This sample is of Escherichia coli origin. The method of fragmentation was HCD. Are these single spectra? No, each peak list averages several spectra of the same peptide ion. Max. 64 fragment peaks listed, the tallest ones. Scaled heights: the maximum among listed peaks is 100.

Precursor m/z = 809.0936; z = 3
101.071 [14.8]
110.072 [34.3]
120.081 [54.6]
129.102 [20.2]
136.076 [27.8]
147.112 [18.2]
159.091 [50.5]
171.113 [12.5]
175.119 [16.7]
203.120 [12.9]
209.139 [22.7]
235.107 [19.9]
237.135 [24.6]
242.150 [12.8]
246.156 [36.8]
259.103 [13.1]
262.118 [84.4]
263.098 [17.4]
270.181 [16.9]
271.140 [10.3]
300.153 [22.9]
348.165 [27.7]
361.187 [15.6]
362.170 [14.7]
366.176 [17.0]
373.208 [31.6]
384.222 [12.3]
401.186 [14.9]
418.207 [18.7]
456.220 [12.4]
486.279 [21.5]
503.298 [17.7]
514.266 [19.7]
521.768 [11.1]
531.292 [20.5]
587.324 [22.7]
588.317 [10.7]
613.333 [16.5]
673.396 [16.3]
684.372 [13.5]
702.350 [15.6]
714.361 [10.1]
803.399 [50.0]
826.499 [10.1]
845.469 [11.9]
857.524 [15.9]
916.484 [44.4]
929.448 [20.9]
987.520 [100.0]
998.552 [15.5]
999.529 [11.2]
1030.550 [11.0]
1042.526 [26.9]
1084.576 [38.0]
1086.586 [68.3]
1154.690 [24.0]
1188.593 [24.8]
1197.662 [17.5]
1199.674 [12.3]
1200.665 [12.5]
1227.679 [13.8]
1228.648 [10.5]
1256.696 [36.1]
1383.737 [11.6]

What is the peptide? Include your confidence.
HVEPPPGSQLWLGFSAHVLPEK
Estimated probability: 99%
Alternatives: nothing close

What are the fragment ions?
147.112 y1, 373.208 y3, 1084.576 y10, 1197.662 y11, 1383.737 y12, 1030.550 y19²⁺, 237.135 b2, 366.176 b3, 714.361 b7, 929.448 b9, 1042.526 b10, 521.768 b10²⁺, 129.102 y1-H2O, 348.165 b3-H2O, 456.220 b9-H2O²⁺, 209.139 a2, 171.113 int. LG, 235.107 int. FS, 242.150 int. QL, 101.071 Imm-Q, 110.072 Imm-H, 120.081 Imm-F, 159.091 Imm-W

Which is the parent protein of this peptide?
Uncharacterized protein GfcC (gfcC, P75883), residues 209 to 230.

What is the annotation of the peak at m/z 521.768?
The ion b10²⁺ gives the peak at m/z 521.768; it corresponds to the first 10 residues (HVEPPPGSQL), charge 2+.